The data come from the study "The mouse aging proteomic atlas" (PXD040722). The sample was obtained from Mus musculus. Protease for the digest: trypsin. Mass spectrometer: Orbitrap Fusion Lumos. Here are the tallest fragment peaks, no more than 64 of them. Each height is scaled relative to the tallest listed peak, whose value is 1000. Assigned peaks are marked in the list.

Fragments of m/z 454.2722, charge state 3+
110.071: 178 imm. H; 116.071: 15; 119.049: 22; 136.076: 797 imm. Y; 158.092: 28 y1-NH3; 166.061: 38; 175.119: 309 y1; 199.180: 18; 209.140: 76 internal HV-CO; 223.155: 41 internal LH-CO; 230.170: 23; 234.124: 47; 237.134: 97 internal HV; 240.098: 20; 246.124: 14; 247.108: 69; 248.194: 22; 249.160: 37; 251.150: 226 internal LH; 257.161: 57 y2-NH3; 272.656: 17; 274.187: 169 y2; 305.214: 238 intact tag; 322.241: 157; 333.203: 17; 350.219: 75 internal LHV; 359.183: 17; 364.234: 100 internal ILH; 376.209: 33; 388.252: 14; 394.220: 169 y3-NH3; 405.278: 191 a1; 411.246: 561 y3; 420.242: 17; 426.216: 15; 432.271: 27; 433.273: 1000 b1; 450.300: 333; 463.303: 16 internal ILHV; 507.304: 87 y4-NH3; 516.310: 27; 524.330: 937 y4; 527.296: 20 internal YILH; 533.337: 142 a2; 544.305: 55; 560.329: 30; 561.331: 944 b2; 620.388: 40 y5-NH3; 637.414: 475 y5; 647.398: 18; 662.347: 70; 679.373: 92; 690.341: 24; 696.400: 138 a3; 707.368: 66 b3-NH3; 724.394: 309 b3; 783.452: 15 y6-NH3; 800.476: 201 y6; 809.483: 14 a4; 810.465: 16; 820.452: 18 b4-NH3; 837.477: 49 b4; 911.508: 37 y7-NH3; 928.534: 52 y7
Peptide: [TMTpro]-QQYILHVR - very high, 99%
Formula: C56[13C]7H102N16[15N]2O15
Monoisotopic mass: 1359.7948 Da
Cleavages seen: 7 of 7
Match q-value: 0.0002
Protein: Cadherin-1 (Cdh1, P09803)
Residues whose order the peaks leave open: none